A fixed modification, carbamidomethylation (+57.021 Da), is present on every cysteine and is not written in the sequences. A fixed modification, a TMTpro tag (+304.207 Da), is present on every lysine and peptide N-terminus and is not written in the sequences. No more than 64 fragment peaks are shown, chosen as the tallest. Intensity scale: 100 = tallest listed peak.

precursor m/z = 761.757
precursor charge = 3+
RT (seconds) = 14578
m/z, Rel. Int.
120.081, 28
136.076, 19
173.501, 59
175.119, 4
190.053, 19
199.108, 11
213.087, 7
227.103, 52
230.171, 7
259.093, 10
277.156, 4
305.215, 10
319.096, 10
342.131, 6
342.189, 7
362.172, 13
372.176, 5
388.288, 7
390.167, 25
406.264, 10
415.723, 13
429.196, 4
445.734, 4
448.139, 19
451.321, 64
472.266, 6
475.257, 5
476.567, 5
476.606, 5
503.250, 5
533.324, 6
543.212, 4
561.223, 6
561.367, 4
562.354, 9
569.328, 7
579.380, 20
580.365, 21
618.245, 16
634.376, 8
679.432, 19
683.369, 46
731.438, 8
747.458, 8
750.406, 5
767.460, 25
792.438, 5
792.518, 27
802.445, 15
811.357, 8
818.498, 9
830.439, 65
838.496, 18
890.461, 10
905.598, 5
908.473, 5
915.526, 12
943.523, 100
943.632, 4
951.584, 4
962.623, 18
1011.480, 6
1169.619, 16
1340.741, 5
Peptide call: TYNFLPEYLASTQK 0.99
Modified residues: only the fixed ones | Calculated mass: 2282.2444 Da | Cleavages seen: 11 of 13 | Protein match: Leukocyte elastase inhibitor A (Serpinb1a, Q9D154) | Precursor neutral mass: 2282.249 Da
Peaks accounted for:
b5	943.523
b4	830.439
y1	451.321
int PE	227.103
b3	683.369
imm. F	120.081
int PEY	390.167
y4	767.460
y2	579.380
imm. Y	136.076
y5	838.496
b7	1169.619
a4	802.445
a5	915.526
int PE-28	199.108
cleaved tag	305.215
b1	406.264
y2-17	562.354
b2	569.328
y9	1340.741
int LPEY	503.250
y11-17^2+	792.438
y6	951.584
int YL	277.156
y2-18	561.367

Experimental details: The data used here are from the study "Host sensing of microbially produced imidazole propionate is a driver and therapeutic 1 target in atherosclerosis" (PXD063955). The sample was obtained from Mus musculus. The proteins underwent trypsin digestion. Tandem mass spectra were obtained on Orbitrap Fusion by means of HCD fragmentation.